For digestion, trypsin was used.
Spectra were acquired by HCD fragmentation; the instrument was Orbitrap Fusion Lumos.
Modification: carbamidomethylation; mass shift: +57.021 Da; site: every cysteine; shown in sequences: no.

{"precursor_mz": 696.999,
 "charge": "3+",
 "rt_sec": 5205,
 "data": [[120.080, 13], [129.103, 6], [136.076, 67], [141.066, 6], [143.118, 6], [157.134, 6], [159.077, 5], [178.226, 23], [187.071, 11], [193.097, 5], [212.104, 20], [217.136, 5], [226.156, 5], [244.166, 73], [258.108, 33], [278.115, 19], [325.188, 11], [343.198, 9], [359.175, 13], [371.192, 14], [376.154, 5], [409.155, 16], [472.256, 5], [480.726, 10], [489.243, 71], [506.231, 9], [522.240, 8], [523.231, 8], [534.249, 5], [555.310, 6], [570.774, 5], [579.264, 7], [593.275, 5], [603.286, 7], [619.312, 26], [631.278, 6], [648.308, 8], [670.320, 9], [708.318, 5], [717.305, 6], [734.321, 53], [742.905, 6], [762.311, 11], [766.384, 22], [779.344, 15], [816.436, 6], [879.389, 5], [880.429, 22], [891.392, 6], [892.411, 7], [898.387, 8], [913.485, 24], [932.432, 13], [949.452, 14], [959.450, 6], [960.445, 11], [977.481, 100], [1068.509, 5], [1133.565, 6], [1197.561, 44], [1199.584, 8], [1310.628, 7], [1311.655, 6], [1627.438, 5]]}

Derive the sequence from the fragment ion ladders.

For the precursor at m/z 696.999 in charge state 3+, the neutral mass is 2087.975 Da.

The y series is read from the C-terminus and starts from water plus a proton (19.018):
y2 244.166: +225.148 = a mass that would fit K + P
y4 506.231: +262.065 = a mass that would fit D + M(+15.99), or M + M
y5 619.312: +113.081 = L/I
y6 766.384: +147.072 = F
y7 880.429: +114.045 = N
y8 977.481: +97.052 = P
y10 1197.561: +220.080 = a mass that would fit G + Y
y11 1310.628: +113.067 = L/I
Delta mass, final y ion to intact peptide (MH+): 778.35 = residues left unassigned

The b ladder begins at 1.007 (a proton) and is read from the N-terminus:
b 187.071: +186.064 = a mass that would fit W, or A + D, or E + G
b 258.108: +71.037 = A
b 371.192: +113.084 = L/I
b 534.249: +163.057 = Y
b 648.308: +114.059 = N
b 779.344: +131.036 = M
b 892.411: +113.067 = L/I
b 949.452: +57.041 = G

b 949.452 plus y 977.481 differs from the neutral mass plus two protons by 163.06 = Y

Sequence with mass gaps: (186.064 Da)ALYNMLGYPNFL(262.065 Da)(225.148 Da). I and L are not distinguished.

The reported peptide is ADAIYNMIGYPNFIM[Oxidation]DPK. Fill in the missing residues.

186.064: AD, 186.064 by calculation
262.065: M[Oxidation]D, 262.062 by calculation
225.148: PK, 225.148 by calculation
Peptide mass: 2087.970 Da (calculated).

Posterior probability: 0.99
Interpreted peaks: F immonium = 120.08, y1-H2O = 129.10, Y immonium = 136.08, a2 = 159.08, b2 = 187.07, internal PN = 212.10, y2-H2O = 226.16, y2 = 244.17, b3 = 258.11, internal YN = 278.12, a4 = 343.20, internal NMI = 359.18, b4 = 371.19, internal IM[Oxidation]D = 376.15, internal YNM = 409.16, internal PNFI = 472.26, y8-NH3^2 = 480.73, y8^2 = 489.24, y4 = 506.23, internal IYNM = 522.24, b5 = 534.25, y9^2 = 570.77, y5 = 619.31, b6-NH3 = 631.28, b6 = 648.31, internal PNFIM[Oxidation]D = 734.32, b7-NH3 = 762.31, y6 = 766.38, b7 = 779.34, y7 = 880.43, b8 = 892.41, y8-CH4SO = 913.49, b9-NH3 = 932.43, b9 = 949.45, y8-H2O = 959.45, y8-NH3 = 960.45, y8 = 977.48, y10-CH4SO = 1133.57, y10 = 1197.56, y11 = 1310.63